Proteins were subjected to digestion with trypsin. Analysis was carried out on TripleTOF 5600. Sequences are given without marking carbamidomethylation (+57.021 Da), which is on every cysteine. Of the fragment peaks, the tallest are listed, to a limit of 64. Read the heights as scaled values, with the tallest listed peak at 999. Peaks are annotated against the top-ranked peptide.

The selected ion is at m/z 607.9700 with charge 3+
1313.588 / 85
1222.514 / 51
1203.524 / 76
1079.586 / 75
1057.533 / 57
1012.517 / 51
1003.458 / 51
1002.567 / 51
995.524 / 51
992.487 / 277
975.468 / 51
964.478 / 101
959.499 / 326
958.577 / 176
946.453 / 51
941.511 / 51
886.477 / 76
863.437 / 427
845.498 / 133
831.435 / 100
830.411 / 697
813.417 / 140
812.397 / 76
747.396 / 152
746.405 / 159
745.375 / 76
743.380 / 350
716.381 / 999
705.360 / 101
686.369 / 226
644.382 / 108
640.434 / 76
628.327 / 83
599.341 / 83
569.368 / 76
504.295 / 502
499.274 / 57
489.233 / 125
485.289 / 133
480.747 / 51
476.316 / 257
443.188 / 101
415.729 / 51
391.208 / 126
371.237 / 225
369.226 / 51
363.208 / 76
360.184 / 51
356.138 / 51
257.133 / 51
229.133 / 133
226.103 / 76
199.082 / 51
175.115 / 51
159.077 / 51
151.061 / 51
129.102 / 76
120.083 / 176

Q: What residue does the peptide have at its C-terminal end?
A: R, that is, arginine.

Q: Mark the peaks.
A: y(3) = 371.237, y(4) = 485.289, y(6) = 686.369, y(7) = 743.380, y(8) = 830.411, b(3) = 391.208, b(4) = 504.295, b(6) = 716.381, b(7) = 863.437, b(8) = 992.487, y(8)-H2O = 812.397, y(11)-H2O = 1203.524, b(8)-NH3 = 975.468, a(3) = 363.208, int YLPD = 489.233, imm(F) = 120.083

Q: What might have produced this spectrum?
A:
1. RAYLPDFESGSNNPVR (99%)

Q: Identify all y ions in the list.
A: y3, y4, y6, y7 and y8.